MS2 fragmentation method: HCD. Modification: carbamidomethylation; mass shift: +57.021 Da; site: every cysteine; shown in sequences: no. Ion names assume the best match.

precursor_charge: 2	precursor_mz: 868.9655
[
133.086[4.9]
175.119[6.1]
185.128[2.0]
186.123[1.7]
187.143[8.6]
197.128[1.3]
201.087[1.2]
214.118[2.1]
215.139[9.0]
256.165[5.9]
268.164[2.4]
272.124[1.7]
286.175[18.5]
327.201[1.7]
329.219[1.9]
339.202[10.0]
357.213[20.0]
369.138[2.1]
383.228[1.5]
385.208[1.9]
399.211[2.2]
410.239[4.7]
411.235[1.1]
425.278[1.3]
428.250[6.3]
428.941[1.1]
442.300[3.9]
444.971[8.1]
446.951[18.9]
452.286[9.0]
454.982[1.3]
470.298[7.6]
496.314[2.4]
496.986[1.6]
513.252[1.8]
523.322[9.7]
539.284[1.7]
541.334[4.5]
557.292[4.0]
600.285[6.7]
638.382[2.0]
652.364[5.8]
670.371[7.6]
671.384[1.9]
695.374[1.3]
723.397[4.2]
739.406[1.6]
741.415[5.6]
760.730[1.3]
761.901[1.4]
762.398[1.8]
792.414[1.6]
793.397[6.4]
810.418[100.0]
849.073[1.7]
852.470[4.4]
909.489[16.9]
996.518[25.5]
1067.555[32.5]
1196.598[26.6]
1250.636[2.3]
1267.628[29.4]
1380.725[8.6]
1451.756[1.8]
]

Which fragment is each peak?
175.119 = y1 | 399.211 = y3 | 513.252 = y4 | 600.285 = y5 | 810.418 = y7 | 909.489 = y8 | 996.518 = y9 | 1067.555 = y10 | 1196.598 = y11 | 1267.628 = y12 | 1380.725 = y13 | 1451.756 = y14 | 761.901 = y15^2 | 215.139 = b2 | 286.175 = b3 | 357.213 = b4 | 470.298 = b5 | 541.334 = b6 | 670.371 = b7 | 741.415 = b8 | 792.414 = y7-H2O | 793.397 = y7-NH3 | 197.128 = b2-H2O | 268.164 = b3-H2O | 339.202 = b4-H2O | 452.286 = b5-H2O | 523.322 = b6-H2O | 652.364 = b7-H2O | 723.397 = b8-H2O | 187.143 = a2 | 329.219 = a4 | 442.300 = a5 | 185.128 = int. LA | 201.087 = int. AE | 256.165 = int. LAA | 272.124 = int. AEA | 327.201 = int. AALA | 385.208 = int. ALAE | 762.398 = y15^2 M+1

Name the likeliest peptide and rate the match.
TLAALAEASVPLSNSHR
Match confidence: firm

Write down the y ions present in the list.
y1, y3, y4, y5, y7, y8, y9, y10, y11, y12, y13, y14 and y15.

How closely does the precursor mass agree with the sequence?
The calculated m/z equals 868.9681; accordingly, the error equals -3.0 ppm.

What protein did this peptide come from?
GA-binding protein subunit beta-2 (GABPB2, Q8TAK5), residues 227 to 243.